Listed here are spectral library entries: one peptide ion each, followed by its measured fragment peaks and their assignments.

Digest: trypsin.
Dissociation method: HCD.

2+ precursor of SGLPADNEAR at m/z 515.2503
110.072 0.03; 112.087 0.02 [R-NH3 immonium]; 117.066 0.03 [a2]; 127.087 0.12; 129.067 0.04;
129.102 0.11; 136.076 0.09; 141.103 0.20 [int. PA-CO]; 145.061 0.07 [b2]; 145.098 0.19;
147.113 0.03; 155.082 0.11; 158.093 0.03 [y1-NH3]; 169.098 0.13 [int. PA]; 173.093 0.12;
175.119 0.23 [y1]; 181.062 0.06; 197.129 0.06; 207.632 0.03; 212.104 0.06;
212.141 0.03; 215.139 0.03; 216.099 0.09; 226.120 0.03; 230.115 0.02;
246.157 0.17 [y2]; 255.146 0.04; 258.145 0.04 [b3]; 283.143 0.03; 284.125 0.04 [int. PAD];
325.226 0.05; 359.238 0.03; 375.197 0.03 [y3]; 377.677 0.03 [y7-H2O(2+)]; 386.684 0.67 [y7(2+)];
400.225 0.28; 411.217 0.07; 428.735 0.05; 446.268 0.10; 447.278 0.02;
489.243 0.24 [y4]; 499.211 0.02; 511.287 0.03; 523.724 0.02; 527.210 0.04 [int. PADNE];
557.303 0.02; 574.330 0.15; 587.245 0.02 [y5-NH3]; 604.269 0.41 [y5]; 612.338 0.06;
614.352 0.07; 645.373 0.08; 646.367 0.03; 675.306 0.62 [y6]; 685.378 0.02;
702.391 0.31; 754.364 0.02; 755.337 0.05 [y7-NH3]; 772.360 1.00 [y7]; 799.444 0.09;
812.420 0.06; 813.420 0.13; 856.465 0.17; 858.484 0.02
Confidence: 0.99

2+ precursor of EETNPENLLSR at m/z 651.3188
110.072 0.10; 120.081 0.05; 129.066 0.06; 129.103 0.07; 130.087 0.03;
131.082 0.03; 136.076 0.08; 147.113 0.05; 153.066 0.03; 159.077 0.02;
167.081 0.03; 171.076 0.04; 175.119 0.12 [y1]; 187.145 0.02; 188.103 0.03 [int. TN-CO];
195.075 0.05; 197.128 0.03; 198.088 0.04 [int. TN-H2O]; 199.072 0.03; 199.108 0.04 [int. PE-CO];
213.088 0.08; 215.139 0.06; 216.099 0.11 [int. TN]; 223.071 0.02; 227.103 0.06 [int. PE];
231.098 0.17 [a2]; 241.082 0.14 [b2-H2O]; 243.136 0.02; 259.093 0.13 [b2]; 262.152 0.12 [y2];
296.126 0.02; 306.161 0.06; 324.119 0.06; 341.147 0.06 [int. NPE]; 342.130 0.08 [b3-H2O];
360.141 0.03 [b3]; 375.235 0.10 [y3]; 393.140 0.10; 405.729 0.04 [y7-H2O(2+)]; 406.224 0.03 [y7-NH3(2+)];
411.153 0.03; 414.733 0.21 [y7(2+)]; 438.165 0.03; 439.151 0.02; 454.232 0.04 [int. PENL];
488.320 0.06 [y4]; 578.380 0.03; 602.364 0.18 [y5]; 713.396 0.04 [y6-H2O]; 714.387 0.02 [y6-NH3];
731.407 0.10 [y6]; 742.375 0.03; 752.342 0.02; 810.451 0.04 [y7-H2O]; 811.439 0.06 [y7-NH3];
828.459 1.00 [y7]; 925.484 0.03 [y8-NH3]; 942.503 0.16 [y8]; 945.470 0.03; 953.467 0.02;
962.483 0.04; 1043.550 0.18 [y9]; 1183.575 0.02; 1188.408 0.03
Confidence: 0.99

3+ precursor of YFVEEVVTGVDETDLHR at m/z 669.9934
110.072 0.35 [H immonium]; 120.081 1.00 [F immonium]; 129.066 0.07; 129.103 0.45; 130.066 0.06;
130.087 0.17; 136.076 0.70 [Y immonium]; 141.103 0.13; 142.123 0.07; 147.113 0.26;
157.097 0.06; 159.077 0.07; 159.093 0.17; 161.092 0.07; 169.134 0.07;
173.129 0.08; 175.120 0.21 [y1]; 183.113 0.11; 186.091 0.06; 187.145 0.12;
197.129 0.06; 199.181 0.07; 200.140 0.26; 201.124 0.15; 204.135 0.08;
215.140 0.06; 228.135 0.11; 229.118 0.13; 233.131 0.05; 240.101 0.08;
249.124 0.38; 258.148 0.07; 259.092 0.08; 272.178 0.06; 277.119 0.37;
283.145 0.34 [a2]; 311.140 0.16 [b2]; 312.158 0.06; 354.139 0.07; 358.163 0.18 [int. VEE];
394.221 0.07; 413.204 0.06; 425.264 0.07 [y3]; 439.230 0.07; 457.232 0.07 [int. VEEV];
476.274 0.07; 578.797 0.06; 591.304 0.09; 641.327 0.13; 661.347 0.06;
756.468 0.21; 770.381 0.11 [y6]; 777.412 0.09; 787.422 0.38; 855.538 0.07;
885.409 0.22 [y7]; 916.463 0.06; 1041.495 0.20 [y9]; 1063.532 0.15; 1111.543 0.06;
1114.542 0.06; 1142.548 0.26 [y10]; 1156.577 0.09; 1241.618 0.11 [y11]
Confidence: 0.99

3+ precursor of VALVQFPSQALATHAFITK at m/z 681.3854
110.072 0.60 [H immonium]; 120.081 1.00 [F immonium]; 127.087 0.22; 129.103 0.78 [y1-H2O]; 130.066 0.20;
130.086 0.26 [y1-NH3]; 136.076 0.64; 143.118 0.37 [a2]; 147.113 0.42 [y1]; 155.082 0.16;
157.134 0.19; 159.092 0.31; 159.112 0.23; 169.135 0.20; 171.113 0.87 [b2];
175.120 0.50; 181.098 0.17; 183.149 0.29; 185.093 0.15; 185.130 0.23;
185.165 0.44; 187.109 0.19; 187.145 0.17; 197.130 0.19; 199.182 0.29;
201.124 0.30; 211.146 0.16; 213.087 0.18; 213.161 0.16; 215.140 0.19;
228.135 0.38; 239.177 0.18; 244.167 0.17; 248.140 0.19; 248.165 0.14 [y2];
284.199 0.66 [b3]; 295.143 0.18 [int. PSQ-H2O]; 313.153 0.16 [int. PSQ]; 341.219 0.17 [int. LVQ]; 367.161 0.31;
506.313 0.29; 508.312 0.14 [y4]; 522.313 0.16; 574.281 0.28; 609.366 0.14;
614.349 0.18; 692.879 0.39 [y13(2+)]; 718.396 0.26; 746.420 0.22; 759.466 0.18;
766.421 0.25 [y14(2+)]; 813.397 0.20; 817.464 0.39 [y7]; 844.419 0.23; 884.425 0.21;
888.508 0.43 [y8]; 889.497 0.19 [b17-NH3(2+)]; 1001.580 0.27 [y9]; 1017.565 0.27; 1072.627 0.25 [y10];
1130.610 0.15; 1227.691 0.23; 1384.759 0.27 [y13]; 1385.745 0.27
Confidence: 0.99